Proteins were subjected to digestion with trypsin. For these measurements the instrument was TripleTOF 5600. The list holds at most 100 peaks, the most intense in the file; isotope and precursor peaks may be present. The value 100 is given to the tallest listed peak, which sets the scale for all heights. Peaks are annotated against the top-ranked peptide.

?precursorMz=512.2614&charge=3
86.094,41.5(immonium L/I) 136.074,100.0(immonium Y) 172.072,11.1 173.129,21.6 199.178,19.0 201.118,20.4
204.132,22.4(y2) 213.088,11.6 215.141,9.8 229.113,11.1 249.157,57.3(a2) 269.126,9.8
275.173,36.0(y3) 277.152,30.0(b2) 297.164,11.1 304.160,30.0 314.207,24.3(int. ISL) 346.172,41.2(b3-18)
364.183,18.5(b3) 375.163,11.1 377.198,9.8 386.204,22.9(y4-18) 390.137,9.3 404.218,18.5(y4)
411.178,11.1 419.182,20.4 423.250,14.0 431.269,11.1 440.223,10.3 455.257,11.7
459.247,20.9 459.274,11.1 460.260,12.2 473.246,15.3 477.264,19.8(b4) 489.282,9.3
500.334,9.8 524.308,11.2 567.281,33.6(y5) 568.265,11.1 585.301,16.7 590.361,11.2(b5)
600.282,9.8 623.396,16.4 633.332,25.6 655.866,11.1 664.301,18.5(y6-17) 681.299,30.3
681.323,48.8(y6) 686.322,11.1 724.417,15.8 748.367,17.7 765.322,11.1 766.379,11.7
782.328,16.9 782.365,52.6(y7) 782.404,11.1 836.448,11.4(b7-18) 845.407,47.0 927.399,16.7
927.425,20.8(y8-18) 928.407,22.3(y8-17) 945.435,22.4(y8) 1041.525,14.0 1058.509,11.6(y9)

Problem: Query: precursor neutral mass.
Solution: 1533.762 Da, the result of (m/z minus 1.00728) times 3.

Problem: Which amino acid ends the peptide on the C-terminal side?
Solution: K, that is, lysine.

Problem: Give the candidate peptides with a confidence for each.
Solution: YISLIYTNYEAGK [confident, 99%]

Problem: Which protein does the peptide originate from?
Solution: Glutathione S-transferase P (GSTP1, P09211), residues 104 to 116.

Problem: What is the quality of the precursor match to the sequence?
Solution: m/z calculated: 512.2644. Resulting error: -5.9 ppm.